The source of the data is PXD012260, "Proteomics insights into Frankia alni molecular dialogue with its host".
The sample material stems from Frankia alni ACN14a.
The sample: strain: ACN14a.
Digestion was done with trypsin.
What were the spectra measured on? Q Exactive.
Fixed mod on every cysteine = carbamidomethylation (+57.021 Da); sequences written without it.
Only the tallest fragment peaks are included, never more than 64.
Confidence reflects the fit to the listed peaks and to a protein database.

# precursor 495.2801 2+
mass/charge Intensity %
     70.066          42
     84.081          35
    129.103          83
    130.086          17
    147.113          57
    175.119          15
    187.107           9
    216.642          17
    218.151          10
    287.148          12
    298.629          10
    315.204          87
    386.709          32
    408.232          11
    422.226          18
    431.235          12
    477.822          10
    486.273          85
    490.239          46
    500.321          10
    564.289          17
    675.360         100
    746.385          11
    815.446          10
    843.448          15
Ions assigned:
m/z 147.11: y1
m/z 218.15: y2
m/z 315.20: y3
m/z 500.32: y5
m/z 490.24: b4
m/z 675.36: b6
m/z 386.71: b7++
m/z 843.45: b8
m/z 422.23: b8++
m/z 129.10: y1-H2O
m/z 130.09: y1-NH3
m/z 287.15: b2-NH3
m/z 486.27: precursor-H2O++
m/z 70.07: imm(P)
m/z 84.08: imm(K-NH3)
Ranked matches:
- FRADGKPAK (near certain, 99%)
Calculated mass: 988.5454 Da
Intensity explained: 84%
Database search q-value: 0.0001
Protein's organism: Frankia alni
Observed mass: 988.546 Da